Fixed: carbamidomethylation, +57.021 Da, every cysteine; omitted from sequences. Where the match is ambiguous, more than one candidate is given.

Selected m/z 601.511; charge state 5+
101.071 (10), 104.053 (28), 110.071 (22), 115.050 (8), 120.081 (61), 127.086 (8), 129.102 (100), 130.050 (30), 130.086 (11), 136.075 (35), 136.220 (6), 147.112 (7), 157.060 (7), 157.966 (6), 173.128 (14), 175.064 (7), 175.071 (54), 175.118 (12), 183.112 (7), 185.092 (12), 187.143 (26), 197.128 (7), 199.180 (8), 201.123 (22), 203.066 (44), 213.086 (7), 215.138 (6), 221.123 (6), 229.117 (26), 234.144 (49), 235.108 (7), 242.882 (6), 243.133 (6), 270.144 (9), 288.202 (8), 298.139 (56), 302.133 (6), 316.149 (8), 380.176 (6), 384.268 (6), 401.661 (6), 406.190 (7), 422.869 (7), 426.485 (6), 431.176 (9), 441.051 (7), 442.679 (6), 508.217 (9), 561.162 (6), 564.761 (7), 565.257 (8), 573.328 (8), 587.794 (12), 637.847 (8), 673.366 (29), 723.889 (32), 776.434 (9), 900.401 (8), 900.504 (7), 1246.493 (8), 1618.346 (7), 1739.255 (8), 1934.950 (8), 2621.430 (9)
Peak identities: y1 +K (147.112); y2 +S (234.144); y4 +GD (406.190); y10++ (573.328); y11++ +E (637.847); y12++ +A (673.366); y13++ +T (723.889); b2 +DS (203.066); b3 +L (316.149); b4 +D (431.176); y1-H2O (129.102); y1-NH3 (130.086); b3-H2O (298.139); a2 (175.071); internal SL-CO (173.128); internal SL-H2O (183.112); internal PS (185.092); internal LT-CO (187.143); internal LT-H2O (197.128); internal SL (201.123); internal DP (213.086); internal LT (215.138); internal LD (229.117); internal SF (235.108); internal EI (243.133); internal TAE (302.133); imm(Q) (101.071); imm(M) (104.053); imm(H) (110.071); imm(F) (120.081)
Potential peptides:
1. DSLDPSFTHAMQLLTAEIEKIQKGDSK as its M+1 isotope 90%
Theoretical neutral mass: 3001.5067 Da
Bonds covered: 10 of 26
Protein: KH domain-containing, RNA-binding, signal transduction-associated protein 1 (KHDRBS1, Q07666)
Location: 112-138
Taxon: Homo sapiens
Stretches of unproven order: D1-S2, P5-L14, I18-K23, G24-D25

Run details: The sample was obtained from Homo sapiens. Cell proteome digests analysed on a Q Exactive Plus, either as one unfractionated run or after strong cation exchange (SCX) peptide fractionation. The digest was prepared with trypsin. Fragmentation type: HCD.